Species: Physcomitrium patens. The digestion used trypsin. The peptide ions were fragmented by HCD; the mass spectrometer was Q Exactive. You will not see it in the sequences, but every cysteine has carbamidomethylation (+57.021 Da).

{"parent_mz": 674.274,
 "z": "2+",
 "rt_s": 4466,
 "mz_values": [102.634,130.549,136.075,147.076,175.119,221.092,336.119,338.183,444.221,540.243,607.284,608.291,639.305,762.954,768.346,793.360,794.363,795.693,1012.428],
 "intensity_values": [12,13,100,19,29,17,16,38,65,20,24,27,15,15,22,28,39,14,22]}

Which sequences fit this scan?
YGDDEEVSDYR
ID confidence: 0.99
Competing matches: -

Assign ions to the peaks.
136.075 = Y immonium, 175.119 = y1, 221.092 = b2, 336.119 = b3, 338.183 = y2, 540.243 = y4, 639.305 = y5, 768.346 = y6, 1012.428 = y8

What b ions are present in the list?
b2 and b3.

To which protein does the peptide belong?
Uncharacterized protein (LOC112292478, A0A2K1JBL5), residues 225 to 235.